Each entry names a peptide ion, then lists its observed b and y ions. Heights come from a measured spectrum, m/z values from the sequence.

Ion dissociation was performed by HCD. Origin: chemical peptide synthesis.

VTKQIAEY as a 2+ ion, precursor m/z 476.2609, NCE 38
182.081  100 "y1"
201.123  12 "b2"
311.124  3 "y2"
329.218  8 "b3"
382.161  2 "y3"
457.277  29 "b4"
495.245  1 "y4"
641.398  6 "b6"
751.398  7 "y6"
770.441  2 "b7"
852.446  4 "y7"

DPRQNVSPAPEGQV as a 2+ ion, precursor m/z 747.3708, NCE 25
246.145  5 "y2"
303.166  10 "y3"
369.188  2 "b3"
483.244  4 "b9(2+)"
497.247  2 "b4"
529.262  100 "y5"
531.770  3 "b10(2+)"
596.291  5 "b11(2+)"
600.299  6 "y6"
611.290  3 "b5"
624.802  4 "b12(2+)"
688.831  21 "b13(2+)"
689.857  10 "y13(2+)"
697.352  41 "y7"
710.358  36 "b6"
784.384  38 "y8"
797.390  35 "b7"
965.480  77 "b9"
1191.575  9 "b11"
1248.597  5 "b12"

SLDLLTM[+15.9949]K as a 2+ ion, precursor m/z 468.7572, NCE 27
147.113  2 "y1"
201.123  46 "b2"
294.148  9 "y2"
316.150  30 "b3"
395.196  22 "y3"
425.241  4 "y7(2+)"
429.234  5 "b4"
508.280  23 "y4"
542.318  1 "b5"
621.364  21 "y5"
736.391  100 "y6"
849.475  2 "y7"

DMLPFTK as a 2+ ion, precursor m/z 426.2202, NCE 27
147.113  7 "y1"
246.644  3 "y4(2+)"
247.075  60 "b2"
248.160  24 "y2"
303.186  3 "y5(2+)"
360.159  3 "b3"
395.229  9 "y3"
492.282  100 "y4"
605.366  58 "y5"

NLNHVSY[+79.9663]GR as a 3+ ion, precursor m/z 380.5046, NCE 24
175.119  3 "y1"
228.134  3 "b2"
232.140  24 "y2"
238.089  9 "y3(2+)"
281.605  22 "y4(2+)"
331.139  7 "y5(2+)"
399.668  47 "y6(2+)"
456.690  100 "y7(2+)"
475.170  43 "y3"
479.236  2 "b4"
513.232  30 "y8(2+)"
562.202  67 "y4"
661.271  38 "y5"
798.329  3 "y6"

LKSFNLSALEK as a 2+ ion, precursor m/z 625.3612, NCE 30
147.113  52 "y1"
242.186  19 "b2"
276.155  21 "y2"
389.239  18 "y3"
460.277  12 "y4"
547.309  22 "y5"
660.393  13 "y6"
703.414  8 "b6"
774.436  30 "y7"
861.483  32 "b8"
921.504  22 "y8"
974.567  33 "b9"
1008.536  100 "y9"
1103.609  48 "b10"

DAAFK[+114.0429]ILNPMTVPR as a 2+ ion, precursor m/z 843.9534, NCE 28
187.071  7 "b2"
258.108  26 "b3"
272.172  51 "y2"
371.240  11 "y3"
405.177  13 "b4"
472.288  13 "y4"
603.328  5 "y5"
641.869  23 "y10(2+)"
647.315  28 "b5"
700.381  100 "y6"
715.403  39 "y11(2+)"
750.921  14 "y12(2+)"
760.399  24 "b6"
814.424  70 "y7"
873.483  19 "b7"
927.508  94 "y8"
987.526  13 "b8"
1040.592  88 "y9"
1282.730  25 "y10"
1316.667  4 "b11"
1415.735  9 "b12"
1429.798  5 "y11"